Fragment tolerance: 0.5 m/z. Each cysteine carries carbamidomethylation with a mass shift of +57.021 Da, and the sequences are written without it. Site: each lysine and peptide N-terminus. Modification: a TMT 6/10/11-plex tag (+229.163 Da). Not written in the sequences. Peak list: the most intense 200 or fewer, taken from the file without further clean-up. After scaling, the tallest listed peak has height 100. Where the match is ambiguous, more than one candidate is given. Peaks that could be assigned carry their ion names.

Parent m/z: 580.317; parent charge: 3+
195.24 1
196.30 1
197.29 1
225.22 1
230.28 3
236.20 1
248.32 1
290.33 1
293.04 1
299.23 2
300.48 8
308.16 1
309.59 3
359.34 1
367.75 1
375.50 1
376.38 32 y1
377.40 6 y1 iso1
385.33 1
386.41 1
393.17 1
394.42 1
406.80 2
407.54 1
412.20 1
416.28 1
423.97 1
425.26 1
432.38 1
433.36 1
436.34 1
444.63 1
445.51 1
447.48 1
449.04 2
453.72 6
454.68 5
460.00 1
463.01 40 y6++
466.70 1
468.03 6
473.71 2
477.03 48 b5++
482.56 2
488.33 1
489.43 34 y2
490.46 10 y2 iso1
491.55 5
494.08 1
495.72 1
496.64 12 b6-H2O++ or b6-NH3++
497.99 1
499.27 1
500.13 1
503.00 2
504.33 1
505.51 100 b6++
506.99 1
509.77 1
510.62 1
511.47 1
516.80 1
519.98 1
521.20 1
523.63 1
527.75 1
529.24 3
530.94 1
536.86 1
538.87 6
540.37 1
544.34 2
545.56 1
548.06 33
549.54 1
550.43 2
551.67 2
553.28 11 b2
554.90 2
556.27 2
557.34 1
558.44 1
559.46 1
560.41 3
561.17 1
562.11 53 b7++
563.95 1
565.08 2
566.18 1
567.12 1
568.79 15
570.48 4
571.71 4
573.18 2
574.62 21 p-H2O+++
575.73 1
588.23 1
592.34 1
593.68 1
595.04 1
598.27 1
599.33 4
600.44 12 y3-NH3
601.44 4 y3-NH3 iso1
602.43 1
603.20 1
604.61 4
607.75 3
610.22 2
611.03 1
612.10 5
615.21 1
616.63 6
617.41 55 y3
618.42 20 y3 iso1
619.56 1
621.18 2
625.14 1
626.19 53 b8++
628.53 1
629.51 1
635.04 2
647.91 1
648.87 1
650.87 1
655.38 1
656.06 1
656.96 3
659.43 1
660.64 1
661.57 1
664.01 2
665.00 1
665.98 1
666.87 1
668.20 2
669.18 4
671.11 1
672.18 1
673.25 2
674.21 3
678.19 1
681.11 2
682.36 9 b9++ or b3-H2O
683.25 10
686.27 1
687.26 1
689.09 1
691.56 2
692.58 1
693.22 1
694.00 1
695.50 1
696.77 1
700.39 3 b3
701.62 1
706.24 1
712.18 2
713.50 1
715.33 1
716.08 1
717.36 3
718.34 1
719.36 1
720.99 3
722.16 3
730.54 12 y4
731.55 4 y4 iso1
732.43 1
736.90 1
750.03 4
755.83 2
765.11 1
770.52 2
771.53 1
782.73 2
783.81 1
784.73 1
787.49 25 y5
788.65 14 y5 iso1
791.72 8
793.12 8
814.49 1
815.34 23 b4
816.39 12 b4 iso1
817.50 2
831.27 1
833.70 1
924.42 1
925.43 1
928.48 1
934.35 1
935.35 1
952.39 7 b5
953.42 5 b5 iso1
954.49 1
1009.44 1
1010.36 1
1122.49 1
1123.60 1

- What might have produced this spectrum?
  1) YCFDHGIQLK - 0.99